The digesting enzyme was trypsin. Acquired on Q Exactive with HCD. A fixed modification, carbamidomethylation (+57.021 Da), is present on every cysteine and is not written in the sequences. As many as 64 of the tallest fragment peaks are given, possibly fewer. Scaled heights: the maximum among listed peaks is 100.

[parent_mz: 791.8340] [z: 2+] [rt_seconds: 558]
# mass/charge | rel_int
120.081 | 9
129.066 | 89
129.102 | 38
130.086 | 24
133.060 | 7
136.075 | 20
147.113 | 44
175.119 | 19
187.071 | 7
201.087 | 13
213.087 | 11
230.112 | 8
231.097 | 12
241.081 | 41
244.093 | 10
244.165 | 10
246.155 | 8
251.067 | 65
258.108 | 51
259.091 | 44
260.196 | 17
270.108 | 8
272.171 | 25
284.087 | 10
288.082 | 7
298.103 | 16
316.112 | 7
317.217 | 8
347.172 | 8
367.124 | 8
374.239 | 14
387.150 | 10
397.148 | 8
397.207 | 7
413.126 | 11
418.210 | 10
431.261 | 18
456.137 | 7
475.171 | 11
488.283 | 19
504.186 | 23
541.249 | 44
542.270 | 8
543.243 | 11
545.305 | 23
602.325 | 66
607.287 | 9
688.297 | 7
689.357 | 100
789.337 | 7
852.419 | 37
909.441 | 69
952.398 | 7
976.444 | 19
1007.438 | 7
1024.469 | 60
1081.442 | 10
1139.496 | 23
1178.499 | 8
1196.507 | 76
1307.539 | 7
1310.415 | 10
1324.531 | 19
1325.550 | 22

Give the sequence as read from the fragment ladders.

Neutral precursor mass: 1581.653 Da, from m/z 791.8340 at charge 2+.

y ions, from the C-terminus, starting at water plus a proton (19.018):
y1 147.113: +128.095 = K
y2 260.196: +113.083 = L/I
y3 317.217: +57.021 = G
y4 374.239: +57.022 = G
y5 431.261: +57.022 = G
y6 488.283: +57.022 = G
y7 545.305: +57.022 = G
y8 602.325: +57.020 = G
y9 689.357: +87.032 = S
y10 852.419: +163.062 = Y
y11 909.441: +57.022 = G
y12 1024.469: +115.028 = a mass that would fit D
y13 1139.496: +115.027 = D
y14 1196.507: +57.011 = G
y15 1325.550: +129.043 = E
From the last y ion to the intact peptide (MH+): 257.11 = perhaps A + W, or E + Q (order unknown)

Series: b; read from: N-terminus; start: a proton (1.007):
b ion 129.066: +128.059 = perhaps Q, or A + G (order unknown)
b ion 258.108: +129.042 = E
b ion 387.150: +129.042 = E

That gives [gap 128.059]EEGD[gap 115.028]GYSGGGGGGLK; these steps do not settle the rest. I and L are not distinguished.

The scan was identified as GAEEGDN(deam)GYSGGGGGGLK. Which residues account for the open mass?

GA weighs 128.059, for the gap of 128.059.
N(deam) weighs 115.027, for the gap of 115.028.
Peptide mass: 1581.654 Da (calculated).

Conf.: 0.99
Marked peaks: {"y9": 689.36, "b2": 129.07, "y14": 1196.51, "y11": 909.44, "y8": 602.33, "y12": 1024.47, "b3": 258.11, "y1": 147.11, "internal EE": 259.09, "internal EE-H2O": 241.08, "y1-H2O": 129.10, "y10": 852.42, "y1-NH3": 130.09, "y13": 1139.50, "y7": 545.31, "y15": 1325.55, "immonium Y": 136.08, "y6": 488.28, "y5": 431.26, "y2": 260.20, "internal EEG-H2O": 298.10, "y4": 374.24, "internal AE": 201.09, "internal EE-CO": 231.10, "b4": 387.15, "y3": 317.22, "y14-H2O": 1178.50, "a3": 230.11, "y12-NH3": 1007.44, "y15-H2O": 1307.54, "internal GDN(deam)": 288.08, "internal EEG": 316.11, "internal EG": 187.07}